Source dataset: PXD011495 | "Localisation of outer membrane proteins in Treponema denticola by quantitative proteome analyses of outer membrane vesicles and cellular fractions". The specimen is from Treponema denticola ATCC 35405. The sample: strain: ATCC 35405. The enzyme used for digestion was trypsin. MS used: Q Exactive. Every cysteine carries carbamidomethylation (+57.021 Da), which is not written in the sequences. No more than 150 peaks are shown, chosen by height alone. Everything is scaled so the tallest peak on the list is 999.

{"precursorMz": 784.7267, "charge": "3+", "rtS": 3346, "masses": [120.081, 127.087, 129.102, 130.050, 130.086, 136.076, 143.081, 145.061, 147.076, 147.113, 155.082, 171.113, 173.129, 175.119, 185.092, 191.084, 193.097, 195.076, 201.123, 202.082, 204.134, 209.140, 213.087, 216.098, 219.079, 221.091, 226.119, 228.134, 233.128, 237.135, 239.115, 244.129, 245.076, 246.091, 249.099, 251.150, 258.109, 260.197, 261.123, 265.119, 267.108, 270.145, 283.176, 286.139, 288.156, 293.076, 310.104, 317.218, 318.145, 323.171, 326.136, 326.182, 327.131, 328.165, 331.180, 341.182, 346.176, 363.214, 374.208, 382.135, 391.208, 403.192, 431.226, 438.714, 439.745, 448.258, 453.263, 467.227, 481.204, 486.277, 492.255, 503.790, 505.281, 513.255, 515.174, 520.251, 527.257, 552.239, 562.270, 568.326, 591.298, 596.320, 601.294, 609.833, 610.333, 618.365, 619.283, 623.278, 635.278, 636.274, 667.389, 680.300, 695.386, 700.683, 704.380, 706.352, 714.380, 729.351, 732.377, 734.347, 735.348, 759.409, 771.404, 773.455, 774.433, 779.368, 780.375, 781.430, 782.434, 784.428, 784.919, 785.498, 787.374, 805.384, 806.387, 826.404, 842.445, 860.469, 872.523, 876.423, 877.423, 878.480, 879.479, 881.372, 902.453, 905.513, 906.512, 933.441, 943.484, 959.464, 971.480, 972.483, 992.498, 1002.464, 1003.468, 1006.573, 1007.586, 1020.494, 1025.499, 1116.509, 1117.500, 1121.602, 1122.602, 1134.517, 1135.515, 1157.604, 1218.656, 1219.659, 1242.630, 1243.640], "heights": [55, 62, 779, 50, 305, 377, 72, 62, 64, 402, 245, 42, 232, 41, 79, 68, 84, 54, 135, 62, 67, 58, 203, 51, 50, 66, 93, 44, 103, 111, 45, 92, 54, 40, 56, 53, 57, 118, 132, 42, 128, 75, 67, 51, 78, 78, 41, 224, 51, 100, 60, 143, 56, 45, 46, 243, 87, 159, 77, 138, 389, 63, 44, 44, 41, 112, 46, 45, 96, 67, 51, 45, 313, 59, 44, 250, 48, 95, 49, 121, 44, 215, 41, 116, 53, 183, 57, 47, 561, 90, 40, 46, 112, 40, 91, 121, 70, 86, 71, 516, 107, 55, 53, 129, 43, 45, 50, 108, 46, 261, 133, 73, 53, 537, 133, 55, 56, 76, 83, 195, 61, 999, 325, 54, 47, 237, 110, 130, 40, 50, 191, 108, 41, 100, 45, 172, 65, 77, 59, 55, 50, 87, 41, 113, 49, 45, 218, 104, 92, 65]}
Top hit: [Delta:H(2)C(2)]-AGVHEDVAAGSNPDKPYLGMGLK - 90%
PTMs: an acetaldehyde adduct on the N-terminus
Theoretical neutral mass: 2351.1580 Da
Precursor error: +0.1 ppm
Share of listed intensity explained: 66%
Neutral mass: 2351.158 Da
Order not fixed by the main ion series: A1-G2, V3-H4, S11-N12
Annotated peaks: 878.480 y8; 129.102 y1-H2O; 635.278 b6; 805.384 b8; 734.347 b7; 147.113 y1; 391.208 b4; 136.076 immonium Y; 879.479 y8 isotope; 505.281 y5; 130.086 y1-NH3; 520.251 b5; 155.082 b2; 341.182 PDK internal; 317.218 y3; 1218.656 y11; 213.087 PD internal; 876.423 b9; 618.365 y6; 1006.573 y9; 363.214 a4; 382.135 HED internal; 806.387 b8 isotope; 261.123 PY internal; 933.441 b10; 267.108 HE internal; 706.352 a7; 260.197 y2; 609.833 y11++; 1134.517 b12; 448.258 y4; 237.135 VH internal; 781.430 y7; 735.348 b7 isotope; 1219.659 y11 isotope; 233.128 PY-CO internal; 1002.464 b11-H2O; 481.204 VHED internal; 244.129 DK internal; 1121.602 y10; 185.092 PD-CO internal; 374.208 PYL internal; 143.081 AA internal; 714.380 PDKPYL internal; 403.192 b8++; 127.087 a2; 145.061 GS internal; 202.082 SN internal; 877.423 b9 isotope; 209.140 VH-CO internal; 327.131 NPD internal; 249.099 HE-H2O internal; 1116.509 b12-H2O; 245.076 ED internal; 610.333 y11++ isotope; 787.374 b8-H2O; 216.098 AGS internal; 492.255 a5; 318.145 b6++; 286.139 DVA internal; 1135.515 b12 isotope; 562.270 PYLGM internal; 782.434 y7 isotope; 239.115 HE-CO internal; 1003.468 b11-H2O isotope; 467.227 b10++; 503.790 y9++; 431.226 PYLG internal; 438.714 b9++; 171.113 VA internal; 1122.602 y10 isotope; 601.294 PDKPY internal; 439.745 y8++; 246.091 GMG internal